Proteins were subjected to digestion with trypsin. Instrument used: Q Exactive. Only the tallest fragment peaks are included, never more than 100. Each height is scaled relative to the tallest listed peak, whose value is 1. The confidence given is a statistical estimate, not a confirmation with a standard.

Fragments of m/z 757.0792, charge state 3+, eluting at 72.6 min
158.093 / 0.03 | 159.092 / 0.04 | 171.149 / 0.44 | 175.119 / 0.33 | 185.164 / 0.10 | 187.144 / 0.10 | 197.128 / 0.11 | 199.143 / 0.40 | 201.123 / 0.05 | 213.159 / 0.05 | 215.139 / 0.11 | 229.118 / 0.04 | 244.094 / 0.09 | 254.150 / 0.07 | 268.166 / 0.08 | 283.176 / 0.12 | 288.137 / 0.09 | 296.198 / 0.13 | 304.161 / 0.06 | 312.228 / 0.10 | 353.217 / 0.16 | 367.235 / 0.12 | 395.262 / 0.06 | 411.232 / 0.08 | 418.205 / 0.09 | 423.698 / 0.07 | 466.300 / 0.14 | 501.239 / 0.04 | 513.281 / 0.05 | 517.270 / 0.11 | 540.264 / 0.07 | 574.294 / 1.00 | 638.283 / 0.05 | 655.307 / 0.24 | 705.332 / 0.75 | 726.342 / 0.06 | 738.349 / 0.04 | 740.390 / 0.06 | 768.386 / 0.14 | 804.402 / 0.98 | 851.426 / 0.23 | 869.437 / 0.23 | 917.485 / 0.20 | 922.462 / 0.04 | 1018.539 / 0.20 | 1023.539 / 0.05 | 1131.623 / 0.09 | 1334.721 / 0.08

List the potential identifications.
VVLTAPGKQEDITIVMGVNER (confidence 99%)

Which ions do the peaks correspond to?
158.093 y1-NH3, 171.149 a2, 175.119 y1, 185.164 VL-CO internal, 187.144 LT-CO internal, 197.128 LT-H2O internal, 199.143 b2, 201.123 DI-CO internal, 213.159 VL internal, 215.139 LT internal, 229.118 DI internal, 244.094 NE internal, 283.176 PGK internal, 288.137 VMG internal, 304.161 y2, 312.228 b3, 395.262 b4-H2O, 411.232 PGKQ internal, 418.205 y3, 466.300 b5-H2O, 517.270 y4, 574.294 y5, 655.307 PGKQED internal, 705.332 y6, 804.402 y7, 917.485 y8, 1018.539 y9, 1131.623 y10, 1334.721 b13-H2O

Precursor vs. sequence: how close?
The expected m/z is 757.0789, making the error +0.4 ppm.

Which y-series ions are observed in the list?
y1, y2, y3, y4, y5, y6, y7, y8, y9 and y10.